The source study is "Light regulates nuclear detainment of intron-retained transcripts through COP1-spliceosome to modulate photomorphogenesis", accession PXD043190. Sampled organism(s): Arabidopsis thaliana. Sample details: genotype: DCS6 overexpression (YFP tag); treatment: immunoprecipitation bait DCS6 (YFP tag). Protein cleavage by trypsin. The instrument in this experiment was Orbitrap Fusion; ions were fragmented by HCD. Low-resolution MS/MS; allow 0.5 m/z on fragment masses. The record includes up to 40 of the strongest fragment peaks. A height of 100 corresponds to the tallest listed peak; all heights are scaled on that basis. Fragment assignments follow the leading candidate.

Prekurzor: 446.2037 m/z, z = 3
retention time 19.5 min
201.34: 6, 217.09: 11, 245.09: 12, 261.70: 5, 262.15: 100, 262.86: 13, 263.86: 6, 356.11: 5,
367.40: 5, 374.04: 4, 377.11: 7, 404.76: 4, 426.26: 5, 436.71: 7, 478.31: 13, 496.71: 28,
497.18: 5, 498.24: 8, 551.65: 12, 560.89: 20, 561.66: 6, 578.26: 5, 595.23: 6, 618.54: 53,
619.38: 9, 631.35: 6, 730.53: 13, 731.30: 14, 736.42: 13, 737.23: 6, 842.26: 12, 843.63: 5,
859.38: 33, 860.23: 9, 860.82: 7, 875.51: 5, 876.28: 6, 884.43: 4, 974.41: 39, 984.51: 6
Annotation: y2+ 262.15, y3+ 377.11, y4+ 478.31, y6+ 736.42, y8++ 496.71, y9++ 560.89, y10++ 618.54, b2+ 217.09, b6+ 730.53, b7+ 859.38, y2-NH3+ 245.09, y6+ isotope 737.23, b7+ isotope 860.23
Top hit: TDEVREETDSR, near certain
Mods: none
Elemental formula: C51H85N17O25
Error: -0.7 ppm
Explained intensity: 60%
Cleavages seen: 8 of 10
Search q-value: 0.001
Observed mass: 1335.589 Da
Residues the ladder does not order: V4-R5, S10-R11